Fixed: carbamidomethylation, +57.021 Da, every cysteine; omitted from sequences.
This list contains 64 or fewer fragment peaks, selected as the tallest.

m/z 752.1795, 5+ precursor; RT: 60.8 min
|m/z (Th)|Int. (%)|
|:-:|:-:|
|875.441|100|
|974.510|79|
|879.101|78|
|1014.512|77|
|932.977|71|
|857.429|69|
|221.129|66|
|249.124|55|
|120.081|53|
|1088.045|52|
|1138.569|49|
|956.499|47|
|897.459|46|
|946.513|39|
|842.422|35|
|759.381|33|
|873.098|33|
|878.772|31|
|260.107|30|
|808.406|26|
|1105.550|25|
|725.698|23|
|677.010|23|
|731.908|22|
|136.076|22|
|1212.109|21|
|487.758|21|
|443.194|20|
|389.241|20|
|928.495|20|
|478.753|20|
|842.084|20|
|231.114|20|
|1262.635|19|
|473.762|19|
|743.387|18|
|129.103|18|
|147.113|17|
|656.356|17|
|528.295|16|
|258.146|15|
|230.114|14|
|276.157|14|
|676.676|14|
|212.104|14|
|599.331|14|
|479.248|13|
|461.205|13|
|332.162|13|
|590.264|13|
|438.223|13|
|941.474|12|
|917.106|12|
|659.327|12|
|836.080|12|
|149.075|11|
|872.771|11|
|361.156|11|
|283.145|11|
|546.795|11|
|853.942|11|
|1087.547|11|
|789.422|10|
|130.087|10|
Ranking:
  EFLRAGSNVMQTFTFYASEDKLENRGNYVLEK: firm, 99%
Modifications: none | Formula: C167H254N44O53S | Error: +9.5 ppm | Share of listed intensity explained: 77% | Bond coverage: 17 of 31 | Source protein: Betaine--homocysteine S-methyltransferase 1 (BHMT, Q93088) | Species: Homo sapiens | Precursor neutral mass: 3755.861 Da
Peak labels: y1+ = 147.113, y2+ = 276.157, y3+ = 389.241, y9++ = 546.795, y12++ = 731.908, y13++ = 789.422, y14++ = 853.942, y15++ = 897.459, y16++ = 932.977, y17++ = 1014.512, y17+++ = 676.676, y18++ = 1088.045, y18+++ = 725.698, y19++ = 1138.569, y19+++ = 759.381, y20++ = 1212.109, y20+++ = 808.406, y21++ = 1262.635, y21+++ = 842.084, b8+ = 875.441, b8++ = 438.223, b9+ = 974.510, b9++ = 487.758, b10+ = 1105.550, y1-H2O+ = 129.103, y1-NH3+ = 130.087, y2-H2O+ = 258.146, b4-H2O+ = 528.295, b5-H2O+ = 599.331, b6-H2O+ = 656.356, b7-H2O+ = 743.387, b8-H2O+ = 857.429, b9-H2O+ = 956.499, b9-H2O++ = 478.753, b9-NH3++ = 479.248, b10-H2O+ = 1087.547, a2+ = 249.124, a9+ = 946.513, internal QT-H2O = 212.104, internal QT = 230.114, internal MQ = 260.107, internal MQT = 361.156, imm. F = 120.081, imm. Y = 136.076, y17+++ iso1 = 677.010, y21+++ iso1 = 842.422

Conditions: Sample from Homo sapiens. Proteolysis was carried out with trypsin. Ion dissociation was performed by HCD.